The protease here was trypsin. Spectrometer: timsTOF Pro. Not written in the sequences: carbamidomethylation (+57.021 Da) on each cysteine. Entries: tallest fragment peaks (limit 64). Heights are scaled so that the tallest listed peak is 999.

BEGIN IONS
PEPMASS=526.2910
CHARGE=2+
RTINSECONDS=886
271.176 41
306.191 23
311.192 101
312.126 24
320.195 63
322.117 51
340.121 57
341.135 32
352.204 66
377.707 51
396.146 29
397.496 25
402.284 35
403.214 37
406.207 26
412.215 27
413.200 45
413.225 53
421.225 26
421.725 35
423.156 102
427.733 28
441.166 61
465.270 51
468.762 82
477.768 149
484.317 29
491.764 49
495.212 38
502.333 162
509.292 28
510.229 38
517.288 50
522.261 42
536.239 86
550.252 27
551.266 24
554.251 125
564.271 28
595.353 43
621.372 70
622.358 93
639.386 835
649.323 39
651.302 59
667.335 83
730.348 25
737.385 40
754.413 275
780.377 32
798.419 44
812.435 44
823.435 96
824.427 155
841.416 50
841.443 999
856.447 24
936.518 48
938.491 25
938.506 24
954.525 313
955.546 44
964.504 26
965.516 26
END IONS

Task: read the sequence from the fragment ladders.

Taking the precursor at m/z 526.2910 with its charge of 2+, we get a neutral mass of 1050.567 Da.

Series: y; read from: C-terminus; start: water plus a proton (19.018):
y ion 502.333: +483.315 = a gap of unknown composition
y ion 639.386: +137.053 = H
y ion 754.413: +115.027 = D
y ion 841.443: +87.030 = S
y ion 954.525: +113.082 = L/I
Intact peptide (MH+) less the final y ion: 97.05 = P

b ladder from the N-terminus, baseline proton = 1.007:
b ion 413.200: +412.193 = a gap of unknown composition
b ion 550.252: +137.052 = H
b ion 651.302: +101.050 = T
MH+ - H2O - last b ion: 382.26 = a gap of unknown composition

Partial sequence: PLSDHT<gap 382.26>. L is written for L/I.

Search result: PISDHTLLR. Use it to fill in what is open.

LLR accounts for the 382.26 gap (calc. 382.269).
Its calculated mass is 1050.582 Da, and the precursor gives 1050.567.

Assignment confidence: 99%
Marked peaks:
271.176 → y2-NH3
311.192 → y5-H2O++
320.195 → y5++
340.121 → internal SDH
377.707 → y6++
412.215 → y7-H2O++
413.200 → b4
421.225 → y7++
441.166 → internal SDHT
468.762 → y8-H2O++
477.768 → y8++
484.317 → y4-H2O
502.333 → y4
517.288 → precursor-H2O++
522.261 → a5
550.252 → b5
621.372 → y5-H2O
622.358 → y5-NH3
639.386 → y5
651.302 → b6
737.385 → y6-NH3
754.413 → y6
823.435 → y7-H2O
824.427 → y7-NH3
841.443 → y7
936.518 → y8-H2O
954.525 → y8